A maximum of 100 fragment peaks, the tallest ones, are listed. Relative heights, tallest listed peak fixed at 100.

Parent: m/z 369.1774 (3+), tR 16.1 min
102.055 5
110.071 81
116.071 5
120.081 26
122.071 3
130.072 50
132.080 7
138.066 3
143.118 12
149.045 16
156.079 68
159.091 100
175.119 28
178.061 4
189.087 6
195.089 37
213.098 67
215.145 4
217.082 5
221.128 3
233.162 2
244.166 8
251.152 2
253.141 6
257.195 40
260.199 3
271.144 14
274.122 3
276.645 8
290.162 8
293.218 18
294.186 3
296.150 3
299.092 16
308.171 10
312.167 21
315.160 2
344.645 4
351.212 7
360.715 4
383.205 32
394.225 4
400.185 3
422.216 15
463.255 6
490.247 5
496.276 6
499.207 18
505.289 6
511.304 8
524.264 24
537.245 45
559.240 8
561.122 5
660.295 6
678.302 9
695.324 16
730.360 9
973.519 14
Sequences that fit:
1. HGLNDWAVGH | high
Elemental formula: C49H68N16O14
Error: +0.3 ppm
Bond coverage: 8 of 9
Measured neutral mass: 1104.510 Da
Residues the ladder does not order: H1-G2
Ion assignments: 156.079 = y1, 213.098 = y2, 312.167 = y3, 383.205 = y4, 195.089 = b2, 308.171 = b3, 422.216 = b4, 537.245 = b5, 138.066 = y1-H2O, 290.162 = b3-H2O, 400.185 = int(GLND), 110.071 = imm H, 159.091 = imm W

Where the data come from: Protein cleavage by trypsin.